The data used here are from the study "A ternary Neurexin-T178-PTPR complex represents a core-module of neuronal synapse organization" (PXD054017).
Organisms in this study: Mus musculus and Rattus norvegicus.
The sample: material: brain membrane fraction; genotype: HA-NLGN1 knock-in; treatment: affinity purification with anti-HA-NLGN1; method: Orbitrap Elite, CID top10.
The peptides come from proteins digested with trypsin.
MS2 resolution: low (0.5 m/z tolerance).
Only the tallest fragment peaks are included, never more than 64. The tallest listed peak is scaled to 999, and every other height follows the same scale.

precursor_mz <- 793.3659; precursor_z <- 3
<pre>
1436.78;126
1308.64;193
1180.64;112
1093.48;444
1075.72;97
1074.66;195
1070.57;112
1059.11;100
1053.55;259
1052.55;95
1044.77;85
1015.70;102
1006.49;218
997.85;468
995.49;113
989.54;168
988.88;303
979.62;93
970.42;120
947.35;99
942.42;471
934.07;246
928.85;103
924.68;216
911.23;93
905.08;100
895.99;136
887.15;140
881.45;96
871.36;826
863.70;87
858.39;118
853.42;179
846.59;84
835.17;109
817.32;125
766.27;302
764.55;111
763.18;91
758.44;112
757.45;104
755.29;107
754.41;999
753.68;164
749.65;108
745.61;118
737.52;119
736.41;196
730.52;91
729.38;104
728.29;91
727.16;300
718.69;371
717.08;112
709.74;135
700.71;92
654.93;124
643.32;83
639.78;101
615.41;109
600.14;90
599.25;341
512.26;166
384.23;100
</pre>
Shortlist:
* [+27.9949]-LLEGEDAHLSSQQASGQSYSSR, 0.85
Mods: formylation on the N-terminus
Formula: C97H152N30O40
Calculated monoisotopic mass: 2377.0782 Da
Error: -1.0 ppm
Explained intensity: 60%
Bond coverage: 12 of 21
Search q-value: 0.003
From protein: Keratin, type I cytoskeletal 16 (KRT16, P08779)
Location: 420-441
Residues the ladder does not order: L1-E3, G4-E5, D6-L9, S11-Q12, S15-G16, S21-R22
Explained peaks:
y_4 512.26
y_5 599.25
y_6 727.16
y_8 871.36
y_9 942.42
y_10 1070.57
y_12 2+ 643.32
y_17 2+ 905.08
y_19 2+ 997.85
b_3 384.23
b_9 1006.49
b_10 1093.48
b_12 1308.64
b_12 2+ 654.93
b_13 1436.78
b_13 2+ 718.69
b_14 2+ 754.41
b_18 2+ 934.07
b_19 2+ 1015.70
b_20 2+ 1059.11
y_8-H2O 853.42
y_19-H2O 2+ 988.88
b_17-H2O 2+ 881.45
y_20-H2O 2+ or y_10-NH3 1053.55
y_5 iso1 600.14
y_6 iso1 728.29